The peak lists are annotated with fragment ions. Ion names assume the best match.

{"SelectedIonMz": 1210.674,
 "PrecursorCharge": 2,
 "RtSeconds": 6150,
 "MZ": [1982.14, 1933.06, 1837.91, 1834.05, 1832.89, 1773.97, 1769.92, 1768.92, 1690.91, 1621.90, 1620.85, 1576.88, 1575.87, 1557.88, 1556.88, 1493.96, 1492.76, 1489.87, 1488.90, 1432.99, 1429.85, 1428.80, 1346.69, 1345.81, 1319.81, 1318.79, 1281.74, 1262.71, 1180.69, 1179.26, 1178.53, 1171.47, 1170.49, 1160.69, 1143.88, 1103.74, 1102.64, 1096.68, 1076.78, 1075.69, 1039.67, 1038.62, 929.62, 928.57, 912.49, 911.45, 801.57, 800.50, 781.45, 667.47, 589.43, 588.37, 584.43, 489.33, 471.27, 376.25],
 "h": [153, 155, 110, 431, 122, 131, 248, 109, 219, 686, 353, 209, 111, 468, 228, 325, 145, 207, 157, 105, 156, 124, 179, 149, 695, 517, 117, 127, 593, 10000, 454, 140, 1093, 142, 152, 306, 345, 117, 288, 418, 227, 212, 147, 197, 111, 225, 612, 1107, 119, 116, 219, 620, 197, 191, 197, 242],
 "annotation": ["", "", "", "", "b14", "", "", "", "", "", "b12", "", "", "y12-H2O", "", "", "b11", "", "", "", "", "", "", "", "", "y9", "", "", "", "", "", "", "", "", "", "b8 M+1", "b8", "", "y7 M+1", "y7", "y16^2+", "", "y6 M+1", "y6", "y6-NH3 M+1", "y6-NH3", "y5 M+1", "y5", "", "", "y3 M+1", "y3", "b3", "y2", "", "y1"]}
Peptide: (tmt)-IQLM(ox)NSGIGWFQPDVLK(tmt)
Match probability: 99%
PTMs: a TMT 6/10/11-plex tag on the N-terminus, oxidation on M4 and a TMT 6/10/11-plex tag on K17 | Calculated monoisotopic mass: 2419.3339 Da | Share of listed intensity explained: 28% | Bond coverage: 9 of 16 | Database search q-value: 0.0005 | Species: Homo sapiens | Measured neutral mass: 2419.333 Da | Order taken from the database: Q2-L3, M4-I8, G9-W10, P13-D14

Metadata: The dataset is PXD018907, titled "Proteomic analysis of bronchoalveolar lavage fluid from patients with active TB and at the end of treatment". The specimen is from Homo sapiens. Sample conditions: material: bronchoalveolar lavage fluid supernatant; mixed groups: active TB pretreatment and end of treatment in one TMT set; extract: albumin and IgG depleted, C18 StageTip fractionated peptides; fraction: fraction 9. Enzyme used for proteolysis: trypsin. Acquired on Orbitrap Fusion Lumos with CID. Expect fragment mass errors of up to 0.5 m/z.